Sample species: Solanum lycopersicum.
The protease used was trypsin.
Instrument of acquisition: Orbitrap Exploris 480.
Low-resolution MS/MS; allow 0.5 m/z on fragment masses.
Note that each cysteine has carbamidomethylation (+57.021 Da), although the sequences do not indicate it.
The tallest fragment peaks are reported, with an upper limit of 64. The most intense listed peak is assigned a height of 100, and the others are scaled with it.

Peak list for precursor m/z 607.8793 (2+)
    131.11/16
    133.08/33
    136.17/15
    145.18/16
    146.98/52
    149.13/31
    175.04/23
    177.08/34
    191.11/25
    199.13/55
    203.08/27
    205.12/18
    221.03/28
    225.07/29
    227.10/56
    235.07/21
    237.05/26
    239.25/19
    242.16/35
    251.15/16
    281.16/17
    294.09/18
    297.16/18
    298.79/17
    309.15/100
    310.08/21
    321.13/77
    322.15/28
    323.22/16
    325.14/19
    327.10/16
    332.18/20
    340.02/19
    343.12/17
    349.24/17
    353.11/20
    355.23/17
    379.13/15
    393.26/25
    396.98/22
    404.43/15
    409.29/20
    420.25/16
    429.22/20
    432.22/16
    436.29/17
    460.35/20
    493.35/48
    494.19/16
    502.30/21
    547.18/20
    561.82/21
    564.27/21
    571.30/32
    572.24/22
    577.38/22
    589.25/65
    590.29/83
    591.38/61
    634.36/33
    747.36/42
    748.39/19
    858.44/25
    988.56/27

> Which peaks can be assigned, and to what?
y1 (146.98), a2 (199.13), b2 (227.10), y3 (409.29), b5-NH3 (564.27), y5 (577.38), y6 (634.36), y7 (747.36), y7 13C (748.39), y8-NH3 (858.44), y9 (988.56)

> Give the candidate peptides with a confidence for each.
ILLQLGPAYVK, very high, 99%

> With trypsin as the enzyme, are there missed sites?
Count: 0.

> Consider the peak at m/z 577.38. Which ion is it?
m/z 577.38, ion y5, the last 5 residues (PAYVK), charge 1+.